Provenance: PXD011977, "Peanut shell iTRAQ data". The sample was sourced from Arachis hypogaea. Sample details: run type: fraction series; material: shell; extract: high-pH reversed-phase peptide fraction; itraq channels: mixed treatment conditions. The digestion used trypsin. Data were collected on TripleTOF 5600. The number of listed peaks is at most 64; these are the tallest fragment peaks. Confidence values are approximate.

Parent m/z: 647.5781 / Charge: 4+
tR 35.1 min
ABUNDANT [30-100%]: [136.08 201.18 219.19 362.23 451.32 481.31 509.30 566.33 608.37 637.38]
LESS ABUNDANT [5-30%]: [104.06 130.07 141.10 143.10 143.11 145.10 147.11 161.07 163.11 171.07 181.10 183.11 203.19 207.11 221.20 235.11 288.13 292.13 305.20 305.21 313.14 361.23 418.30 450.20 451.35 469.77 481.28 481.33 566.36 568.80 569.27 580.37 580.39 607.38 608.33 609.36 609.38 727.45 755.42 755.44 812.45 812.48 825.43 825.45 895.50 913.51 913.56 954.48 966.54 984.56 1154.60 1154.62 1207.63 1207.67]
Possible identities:
- (+304.21)-GFVFGTATSAYQVEGMADK(+304.21) (99%)
Formula: C102[13C]14H179N27[15N]2O35S
Theoretical neutral mass: 2586.3249 Da
Mass error: -16.1 ppm
Bonds covered: 11 of 18
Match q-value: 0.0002
Species: Arachis hypogaea
Neutral mass: 2586.283 Da
Annotated peaks: y_1 +K(+304.21) at 451.32 | y_3 +AD at 637.38 | y_5 +GM at 825.45 | y_6 +E at 954.48 | b_1 +(+304.21)-G at 362.23 | b_2 +F at 509.30 | b_3 +V at 608.37 | b_4 +F at 755.44 | b_5 +G at 812.45 | b_6 +T at 913.51 | b_7 +A at 984.56 | b_6-H2O at 895.50 | b_7-H2O at 966.54 | b_9-H2O at 1154.62 | a_2 at 481.31 | a_3 at 580.37 | a_4 at 727.45 | int AY-CO at 207.11 | int AY at 235.11 | Imm-M at 104.06 | Imm-Y at 136.08 | intact tag at 305.21